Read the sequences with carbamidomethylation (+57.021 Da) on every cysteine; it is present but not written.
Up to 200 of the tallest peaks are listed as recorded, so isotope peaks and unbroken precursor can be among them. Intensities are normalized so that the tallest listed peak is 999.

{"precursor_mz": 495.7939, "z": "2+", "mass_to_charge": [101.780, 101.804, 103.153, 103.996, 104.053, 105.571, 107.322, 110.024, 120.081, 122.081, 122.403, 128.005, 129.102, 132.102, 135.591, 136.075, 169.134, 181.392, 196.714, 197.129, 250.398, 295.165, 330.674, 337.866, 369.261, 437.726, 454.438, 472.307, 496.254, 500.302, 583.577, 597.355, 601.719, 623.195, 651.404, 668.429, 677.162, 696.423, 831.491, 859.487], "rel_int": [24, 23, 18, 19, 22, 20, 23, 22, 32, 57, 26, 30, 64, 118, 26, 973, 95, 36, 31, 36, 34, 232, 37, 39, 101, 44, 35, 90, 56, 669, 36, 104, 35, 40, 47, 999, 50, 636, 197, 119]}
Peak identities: y1 at 132.102, y2 at 295.165, b3 at 369.261, b4 at 500.302, b5 at 597.355, b6 at 696.423, b7 at 859.487, a4 at 472.307, a6 at 668.429, a7 at 831.491, int(PV-CO) at 169.134, int(PV) at 197.129, Imm-M at 104.053, Imm-Y at 136.075
Rank 1: RVLMPVYL
How sure: 0.99
Modified residues: none | Monoisotopic mass: 989.5732 Da | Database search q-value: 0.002 | From protein: Vitellogenin-6 (vit-6, P18948) | Residues: 589-596 | Taxon: Caenorhabditis elegans | Cleavage: one end was not made by the enzyme | Residues whose order the peaks leave open: R1-L3

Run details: organism=Caenorhabditis elegans. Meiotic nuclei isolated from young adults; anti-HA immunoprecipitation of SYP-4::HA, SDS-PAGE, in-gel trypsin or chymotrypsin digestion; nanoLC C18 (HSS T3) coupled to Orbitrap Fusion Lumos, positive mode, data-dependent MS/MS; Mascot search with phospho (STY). Peptides were produced with chymotrypsin as the protease.